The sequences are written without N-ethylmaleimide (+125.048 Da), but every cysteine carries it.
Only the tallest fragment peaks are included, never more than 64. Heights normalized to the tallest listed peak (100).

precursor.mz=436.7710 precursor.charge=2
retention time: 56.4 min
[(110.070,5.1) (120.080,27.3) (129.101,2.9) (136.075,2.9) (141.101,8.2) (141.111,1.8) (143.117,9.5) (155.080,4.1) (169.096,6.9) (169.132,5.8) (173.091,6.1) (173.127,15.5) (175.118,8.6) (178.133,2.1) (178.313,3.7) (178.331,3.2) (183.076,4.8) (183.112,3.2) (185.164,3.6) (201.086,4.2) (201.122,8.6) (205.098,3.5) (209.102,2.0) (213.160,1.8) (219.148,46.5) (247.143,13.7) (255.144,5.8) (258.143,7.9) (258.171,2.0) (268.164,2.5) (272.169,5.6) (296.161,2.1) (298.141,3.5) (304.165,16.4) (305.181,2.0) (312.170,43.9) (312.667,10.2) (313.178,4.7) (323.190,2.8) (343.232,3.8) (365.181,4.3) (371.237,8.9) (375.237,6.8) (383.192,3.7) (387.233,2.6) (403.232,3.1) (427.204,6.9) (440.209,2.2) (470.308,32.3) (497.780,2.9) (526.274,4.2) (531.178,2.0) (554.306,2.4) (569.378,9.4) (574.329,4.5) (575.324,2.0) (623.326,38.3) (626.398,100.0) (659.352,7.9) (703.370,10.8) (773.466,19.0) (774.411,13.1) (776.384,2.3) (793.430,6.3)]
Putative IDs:
1. VFGVVVPR 99%
Molecular formula: C42H69N11O9
Monoisotopic mass: 871.5280 Da
Bond coverage: 7 of 7
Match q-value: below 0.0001
Identified fragments:
120.080	imm(F)
175.118	y1
205.098	FG internal
219.148	a2
247.143	b2
255.144	y2-NH3
272.169	y2
304.165	b3
371.237	y3
375.237	a4
387.233	y7++
403.232	b4
470.308	y4
569.378	y5
626.398	y6
773.466	y7

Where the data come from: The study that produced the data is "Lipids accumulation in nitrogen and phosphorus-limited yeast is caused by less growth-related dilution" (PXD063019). The study covers Yarrowia lipolytica and Rhodotorula toruloides. Recorded for this sample: strain: IFO0880; material: cells; method: label-free data-dependent acquisition, Orbitrap Fusion Lumos. Protein digestion was performed with trypsin. Precursors were fragmented using HCD.